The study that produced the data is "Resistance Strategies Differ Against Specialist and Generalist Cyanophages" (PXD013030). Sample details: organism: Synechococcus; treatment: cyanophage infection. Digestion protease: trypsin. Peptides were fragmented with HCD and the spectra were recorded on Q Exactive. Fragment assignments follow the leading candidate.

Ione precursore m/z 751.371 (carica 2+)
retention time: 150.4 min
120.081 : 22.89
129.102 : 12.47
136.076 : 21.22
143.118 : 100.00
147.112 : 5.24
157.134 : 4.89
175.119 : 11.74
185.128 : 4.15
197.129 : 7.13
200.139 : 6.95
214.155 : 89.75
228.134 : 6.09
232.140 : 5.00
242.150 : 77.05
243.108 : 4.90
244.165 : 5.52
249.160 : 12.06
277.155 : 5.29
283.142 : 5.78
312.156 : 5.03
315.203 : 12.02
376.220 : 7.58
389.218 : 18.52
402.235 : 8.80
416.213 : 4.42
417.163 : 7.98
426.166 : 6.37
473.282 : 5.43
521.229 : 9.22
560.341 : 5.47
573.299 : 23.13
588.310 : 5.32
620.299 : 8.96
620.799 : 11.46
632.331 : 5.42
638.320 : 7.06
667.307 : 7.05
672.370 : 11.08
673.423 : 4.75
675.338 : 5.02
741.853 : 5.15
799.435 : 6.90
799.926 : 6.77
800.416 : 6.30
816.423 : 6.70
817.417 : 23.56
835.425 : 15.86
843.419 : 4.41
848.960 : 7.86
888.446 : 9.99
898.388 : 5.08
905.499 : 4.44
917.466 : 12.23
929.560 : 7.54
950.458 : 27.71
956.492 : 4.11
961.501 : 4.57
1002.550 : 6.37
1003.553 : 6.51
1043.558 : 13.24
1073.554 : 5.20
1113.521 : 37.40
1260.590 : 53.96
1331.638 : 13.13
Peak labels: 147.112: y1; 315.203: y3; 402.235: y4; 573.299: y6; 672.370: y7; 835.425: y8; 950.458: y9; 1113.521: y10; 1260.590: y11; 1331.638: y12; 242.150: b2; 389.218: b3; 667.307: b5; 129.102: y1-18; 200.139: y2-18; 817.417: y8-18; 143.118: a1; 214.155: a2; 426.166: internal FYD; 120.081: F immonium; 136.076: Y immonium
Call: [+57.0215]-LAFYDYVGNSPAK
Estimated confidence: fairly high, 85%
Other candidates: another sequence or form (very low, 15%)
Modified residues: carbamidomethylation on the N-terminus | Formula: C70H100N16O21 | Intensity explained: 67% | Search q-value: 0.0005 | Neutral mass: 1500.727 Da | Stretches of unproven order: G8-N9, P11-A12